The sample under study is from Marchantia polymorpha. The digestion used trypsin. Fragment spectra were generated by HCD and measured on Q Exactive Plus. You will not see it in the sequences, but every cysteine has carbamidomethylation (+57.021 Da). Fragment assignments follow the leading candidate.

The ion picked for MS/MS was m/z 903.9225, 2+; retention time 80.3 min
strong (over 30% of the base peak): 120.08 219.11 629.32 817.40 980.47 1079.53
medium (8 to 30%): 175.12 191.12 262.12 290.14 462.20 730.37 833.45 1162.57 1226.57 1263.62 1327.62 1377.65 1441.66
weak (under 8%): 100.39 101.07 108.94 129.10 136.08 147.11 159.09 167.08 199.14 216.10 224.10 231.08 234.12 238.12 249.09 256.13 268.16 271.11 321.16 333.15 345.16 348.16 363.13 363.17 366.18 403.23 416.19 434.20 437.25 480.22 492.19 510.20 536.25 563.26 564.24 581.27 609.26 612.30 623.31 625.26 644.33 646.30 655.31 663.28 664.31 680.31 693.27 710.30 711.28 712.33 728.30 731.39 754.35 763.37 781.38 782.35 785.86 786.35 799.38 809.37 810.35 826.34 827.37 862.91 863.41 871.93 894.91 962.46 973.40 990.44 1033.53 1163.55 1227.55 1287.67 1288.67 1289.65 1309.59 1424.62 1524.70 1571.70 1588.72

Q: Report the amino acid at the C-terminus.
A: The residue is arginine (R).

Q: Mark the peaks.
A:
175.12  y1
290.14  y2
403.23  y3
629.32  y5
730.37  y6
817.40  y7
980.47  y8
1079.53  y9
1226.57  y10
1327.62  y11
664.31  y11 2+
1441.66  y12
1588.72  y13
219.11  b2
366.18  b3
480.22  b4
581.27  b5
728.30  b6
827.37  b7
990.44  b8
612.30  y5-NH3
962.46  y8-H2O
1162.57  y10-CH4SO
1263.62  y11-CH4SO
655.31  y11-H2O 2+
1377.65  y12-CH4SO
712.33  y12-H2O 2+
1571.70  y13-NH3
785.86  y13-H2O 2+
786.35  y13-NH3 2+
563.26  b5-H2O
564.24  b5-NH3
710.30  b6-H2O
711.28  b6-NH3
763.37  b7-CH4SO
809.37  b7-H2O
810.35  b7-NH3
973.40  b8-NH3
191.12  a2
799.38  a7
871.93  prec-CH4SO 2+
894.91  prec-H2O 2+
216.10  int NT
231.08  int TM(+15.99)-H2O
234.12  int FN-CO
249.09  int TM(+15.99)
262.12  int FN
333.15  int AFN
348.16  int TM(+15.99)V
363.13  int NTM(+15.99)
434.20  int AFNT
462.20  int NTM(+15.99)V
510.20  int FNTM(+15.99)
120.08  imm(F)
136.08  imm(Y)

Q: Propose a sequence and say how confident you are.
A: FAFNTM(+15.99)VYSTPEIDR
Confidence: 99%